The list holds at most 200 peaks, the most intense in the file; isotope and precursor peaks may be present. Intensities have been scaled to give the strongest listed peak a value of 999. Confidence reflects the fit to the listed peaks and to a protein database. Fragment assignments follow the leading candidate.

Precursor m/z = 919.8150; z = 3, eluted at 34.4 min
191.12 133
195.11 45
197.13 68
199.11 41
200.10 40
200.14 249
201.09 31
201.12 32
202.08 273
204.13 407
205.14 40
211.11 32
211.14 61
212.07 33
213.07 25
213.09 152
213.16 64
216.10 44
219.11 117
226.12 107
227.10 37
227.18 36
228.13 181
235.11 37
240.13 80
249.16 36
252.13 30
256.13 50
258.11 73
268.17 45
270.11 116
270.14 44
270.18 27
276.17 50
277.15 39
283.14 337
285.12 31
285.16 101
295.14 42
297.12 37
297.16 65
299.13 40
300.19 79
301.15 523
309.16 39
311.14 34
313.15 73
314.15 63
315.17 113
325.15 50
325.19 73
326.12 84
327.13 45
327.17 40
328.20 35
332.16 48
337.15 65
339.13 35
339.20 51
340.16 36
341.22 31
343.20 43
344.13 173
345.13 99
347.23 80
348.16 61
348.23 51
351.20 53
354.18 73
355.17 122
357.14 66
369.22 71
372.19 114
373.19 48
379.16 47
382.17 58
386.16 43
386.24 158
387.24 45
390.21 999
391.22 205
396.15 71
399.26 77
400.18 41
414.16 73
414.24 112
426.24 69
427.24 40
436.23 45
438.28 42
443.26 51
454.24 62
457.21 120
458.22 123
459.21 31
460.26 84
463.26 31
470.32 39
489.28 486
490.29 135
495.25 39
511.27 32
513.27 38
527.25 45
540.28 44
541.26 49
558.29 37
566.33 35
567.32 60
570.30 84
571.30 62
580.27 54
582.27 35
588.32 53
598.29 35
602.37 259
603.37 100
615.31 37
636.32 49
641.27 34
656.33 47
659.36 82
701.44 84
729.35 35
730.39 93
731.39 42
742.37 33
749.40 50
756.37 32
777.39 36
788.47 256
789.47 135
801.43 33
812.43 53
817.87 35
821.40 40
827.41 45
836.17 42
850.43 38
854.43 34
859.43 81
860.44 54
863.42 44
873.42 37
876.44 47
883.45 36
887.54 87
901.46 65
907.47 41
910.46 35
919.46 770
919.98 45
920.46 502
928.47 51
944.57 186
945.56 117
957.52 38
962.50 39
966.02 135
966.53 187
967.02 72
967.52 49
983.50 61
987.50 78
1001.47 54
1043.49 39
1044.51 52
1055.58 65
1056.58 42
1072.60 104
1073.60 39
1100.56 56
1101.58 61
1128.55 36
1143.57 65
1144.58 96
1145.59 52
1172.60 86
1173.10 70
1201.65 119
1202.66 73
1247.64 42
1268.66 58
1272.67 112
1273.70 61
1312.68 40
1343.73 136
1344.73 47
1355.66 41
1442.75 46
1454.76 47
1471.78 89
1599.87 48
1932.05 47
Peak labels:
ion	m/z
y2 +GK	204.13
y3 +W	390.21
y4 +V	489.28
y5 +I	602.37
y6 +V	701.44
y7 +S	788.47
y8 +V	887.54
y9 +G	944.57
y10 +Q	1072.60
y11 +E	1201.65
y12 +A	1272.67
y13 +A	1343.73
y14 +Q	1471.78
y15 +K	1599.87
y18^2 +PSF	966.02
y21^2 +GPD	1100.56
y23^2 +GS	1172.60
b3 +VSN	301.15
b4 +L	414.24
b6 +GS	558.29
b7 +G	615.31
b9 +PD	827.41
y3-NH3	373.19
y10-NH3	1055.58
y14-NH3	1454.76
y18-NH3^2	957.52
b3-H2O	283.14
b5-NH3	454.24
b6-H2O	540.28
b6-NH3	541.26
b7-NH3	598.29
b25-H2O^2	1268.66
a4	386.24
QA internal	200.10
NL-CO internal	200.14
AE internal	201.09
SN internal	202.08
PD internal	213.09
VI internal	213.16
NL internal	228.13
SF internal	235.11
EQ internal	258.11
GPD internal	270.11
FK internal	276.17
NLG internal	285.16
SNL-H2O internal	297.16
GSGP internal	299.13
SVI internal	300.19
PSF-H2O internal	314.15
SNL internal	315.17
KQA internal	328.20
PSF internal	332.16
SGPD internal	357.14
SNLG internal	372.19
AEQG internal	386.16
VSVI internal	399.26
QAAE internal	400.18
PSFK internal	460.26
PSFKQ internal	588.32
y2+i	205.14
a4+i	387.24
y3+i	391.22
y4+i	490.29
y5+i	603.37
y7+i	789.47
y18^2+i	966.53
y18^2+2i	967.02
y18^2+3i	967.52
y10+i	1073.60
y23^2+i	1173.10
y11+i	1202.66
y13+i	1344.73
Putative IDs: {"VSNLGSGPDPSFKQAAEQGVSVIVWGK": "confident, 99%"}
Mods: none | Formula: C123H193N33O39 | Error: +3.6 ppm | Share of listed intensity explained: 53% | Cleavages seen: 19 of 26 | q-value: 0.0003

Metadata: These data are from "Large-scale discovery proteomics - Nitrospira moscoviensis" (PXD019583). Species of origin: Nitrospira moscoviensis. Conditions of this sample: strain: M-1; genome: NZ_CP011801.1; material: cells; medium: NOB mineral salts medium with nitrite; setting: membrane bioreactor, steady state; extract: membrane protein fraction (DDM solubilised). Proteins were subjected to digestion with trypsin. The mass spectrometer used for acquisition was Q Exactive.